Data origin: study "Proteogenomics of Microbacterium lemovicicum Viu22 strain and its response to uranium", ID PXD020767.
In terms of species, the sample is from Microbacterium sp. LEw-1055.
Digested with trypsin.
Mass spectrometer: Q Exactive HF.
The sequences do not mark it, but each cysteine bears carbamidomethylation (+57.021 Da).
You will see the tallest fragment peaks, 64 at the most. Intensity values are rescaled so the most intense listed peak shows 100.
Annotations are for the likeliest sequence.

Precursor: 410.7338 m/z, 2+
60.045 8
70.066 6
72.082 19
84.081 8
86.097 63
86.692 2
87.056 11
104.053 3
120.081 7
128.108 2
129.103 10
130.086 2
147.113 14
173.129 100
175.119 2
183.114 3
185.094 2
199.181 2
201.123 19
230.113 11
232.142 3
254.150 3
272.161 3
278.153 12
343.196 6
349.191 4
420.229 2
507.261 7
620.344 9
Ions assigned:
60.045: a1
84.081: K-17 immonium
86.097: L/I immonium
104.053: M immonium
129.103: y1-18
130.086: y1-17
147.113: y1
173.129: a2
183.114: b2-18
201.123: b2
230.113: internal-SAA
254.150: internal-LSA-18
272.161: internal-LSA
278.153: y2
343.196: internal-LSAA
349.191: y3
420.229: y4
507.261: y5
620.344: y6
Proposed sequence: SLLSAAMK (0.99)
Molecular formula: C35H65N9O11S; Theoretical neutral mass: 819.4524 Da; Precursor error: +0.8 ppm; Bonds covered: 6 of 7; Observed mass: 819.453 Da